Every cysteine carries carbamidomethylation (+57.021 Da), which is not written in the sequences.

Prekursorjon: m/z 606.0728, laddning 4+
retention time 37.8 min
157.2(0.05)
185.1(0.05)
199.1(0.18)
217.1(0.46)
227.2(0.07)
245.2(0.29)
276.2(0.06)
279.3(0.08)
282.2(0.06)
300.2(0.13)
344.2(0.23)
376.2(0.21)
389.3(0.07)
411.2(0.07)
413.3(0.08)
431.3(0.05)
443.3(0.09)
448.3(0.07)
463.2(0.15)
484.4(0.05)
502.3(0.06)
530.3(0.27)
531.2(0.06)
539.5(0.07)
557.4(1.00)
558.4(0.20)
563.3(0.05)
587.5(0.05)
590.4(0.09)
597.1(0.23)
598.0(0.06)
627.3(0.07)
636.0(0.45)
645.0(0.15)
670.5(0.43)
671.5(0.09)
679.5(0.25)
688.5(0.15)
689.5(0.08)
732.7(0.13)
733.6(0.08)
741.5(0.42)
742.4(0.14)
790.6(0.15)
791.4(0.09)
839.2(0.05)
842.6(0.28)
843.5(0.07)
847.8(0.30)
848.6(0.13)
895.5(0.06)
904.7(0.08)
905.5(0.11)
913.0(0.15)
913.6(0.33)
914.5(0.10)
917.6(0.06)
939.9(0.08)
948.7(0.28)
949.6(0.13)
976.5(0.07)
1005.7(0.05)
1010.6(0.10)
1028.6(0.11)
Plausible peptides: {"ILADLAMNDSNAFKDLVEVSKK": 0.90}
Mods: none
Elemental formula: C106H177N27O35S
Calculated monoisotopic mass: 2420.2621 Da
Intensity explained: 27%
Backbone bonds with an ion: 8 of 21
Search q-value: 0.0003
Precursor neutral mass: 2420.262 Da
Residues whose order the peaks leave open: A3-D4, D9-K14, D15-V17, E18-K22
Assigned peaks: 670.5 is y18+++, 847.8 is y15++, 948.7 is y17++, 842.6 is b8+, 344.2 is y3-H2O+, 199.1 is a2+, 913.0 is y16++, 790.6 is y14++, 732.7 is y20+++ or y13++, 1028.6 is y9-NH3+, 443.3 is y4-H2O+, 590.4 is y5+, 413.3 is b4+, 843.5 is b8+ 13C, 227.2 is b2+, 917.6 is y8+

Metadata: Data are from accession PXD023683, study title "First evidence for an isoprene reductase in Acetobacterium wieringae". The sample: organism: enrichment culture (Acetobacterium wieringae and Comamonas sp.); material: cells; medium: H2/bicarbonate minimal medium; treatment: isoprene; time: 10 days. The peptides come from proteins digested with trypsin. These are HCD spectra acquired on Orbitrap Fusion Lumos. Low-resolution MS/MS; allow 0.5 m/z on fragment masses.